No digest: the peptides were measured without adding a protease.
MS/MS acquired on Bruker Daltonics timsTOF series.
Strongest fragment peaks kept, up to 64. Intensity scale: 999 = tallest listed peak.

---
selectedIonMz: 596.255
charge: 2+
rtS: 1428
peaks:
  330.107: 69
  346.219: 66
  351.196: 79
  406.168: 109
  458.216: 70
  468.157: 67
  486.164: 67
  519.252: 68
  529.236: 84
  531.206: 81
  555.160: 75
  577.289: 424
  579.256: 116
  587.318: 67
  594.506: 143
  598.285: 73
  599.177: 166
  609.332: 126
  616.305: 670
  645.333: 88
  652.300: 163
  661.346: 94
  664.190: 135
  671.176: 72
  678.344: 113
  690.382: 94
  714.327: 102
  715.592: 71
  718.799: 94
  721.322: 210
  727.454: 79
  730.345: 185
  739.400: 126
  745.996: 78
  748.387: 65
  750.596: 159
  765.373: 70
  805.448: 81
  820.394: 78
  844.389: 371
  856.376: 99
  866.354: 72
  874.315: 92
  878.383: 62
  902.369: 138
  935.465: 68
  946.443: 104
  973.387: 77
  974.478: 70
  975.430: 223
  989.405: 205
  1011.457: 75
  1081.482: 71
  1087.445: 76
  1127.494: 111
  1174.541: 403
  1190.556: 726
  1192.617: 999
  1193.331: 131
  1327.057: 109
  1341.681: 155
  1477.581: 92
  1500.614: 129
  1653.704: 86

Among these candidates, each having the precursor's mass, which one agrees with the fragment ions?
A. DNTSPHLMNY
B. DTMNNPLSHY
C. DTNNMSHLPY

Chosen: B (DTMNNPLSHY).

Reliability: 99%
Peak labels:
b3-H2O: 330.107
y3: 406.168
y4: 519.252
y5: 616.305
y6: 730.345
y7: 844.389
y8: 975.430